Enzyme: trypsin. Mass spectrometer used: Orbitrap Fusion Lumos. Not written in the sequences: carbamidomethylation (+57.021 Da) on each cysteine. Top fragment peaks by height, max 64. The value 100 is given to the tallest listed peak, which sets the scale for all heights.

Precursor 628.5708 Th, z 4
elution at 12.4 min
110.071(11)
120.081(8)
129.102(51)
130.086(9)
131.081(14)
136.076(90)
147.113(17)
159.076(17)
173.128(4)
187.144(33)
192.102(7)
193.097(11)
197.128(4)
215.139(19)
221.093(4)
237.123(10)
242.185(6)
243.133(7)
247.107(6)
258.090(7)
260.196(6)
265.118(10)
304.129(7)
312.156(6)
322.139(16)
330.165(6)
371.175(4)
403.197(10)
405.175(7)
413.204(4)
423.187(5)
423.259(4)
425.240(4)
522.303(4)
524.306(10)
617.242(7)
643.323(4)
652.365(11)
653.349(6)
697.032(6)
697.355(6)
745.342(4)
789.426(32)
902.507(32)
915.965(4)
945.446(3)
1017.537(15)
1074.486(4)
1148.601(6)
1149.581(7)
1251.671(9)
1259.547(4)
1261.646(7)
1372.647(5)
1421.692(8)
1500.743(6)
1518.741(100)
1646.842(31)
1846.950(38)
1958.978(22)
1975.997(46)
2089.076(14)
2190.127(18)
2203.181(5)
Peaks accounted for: 147.113: y1, 260.196: y2, 423.259: y3, 524.306: y4, 652.365: y5, 789.426: y6, 902.507: y7, 1017.537: y8, 1421.692: y11, 1518.741: y12, 1646.842: y13, 1846.950: y15, 1975.997: y16, 2089.076: y17, 697.032: y17 3+, 2190.127: y18, 159.076: b2, 322.139: b3, 423.187: b4, 129.102: y1-H2O, 130.086: y1-NH3, 242.185: y2-H2O, 1500.743: y12-H2O, 1958.978: y16-NH3, 304.129: b3-H2O, 405.175: b4-H2O, 131.081: a2, 187.144: int. TL-CO, 193.097: int. GY-CO, 197.128: int. TL-H2O, 215.139: int. TL, 221.093: int. GY, 237.123: int. YT-CO, 243.133: int. LE, 247.107: int. YT-H2O, 258.090: int. PC, 265.118: int. YT, 312.156: int. LES-H2O, 330.165: int. LES, 371.175: int. PCL, 617.242: int. PCLMD, 110.071: immonium H, 136.076: immonium Y
ID: TGYTLESLKPCLMDLHQTYLK (confidence 0.99)
Modifications: only the fixed ones
Monoisotopic mass: 2510.2549 Da
Matched intensity: 88%
Bonds covered: 16 of 20
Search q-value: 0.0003
Neutral mass: 2510.254 Da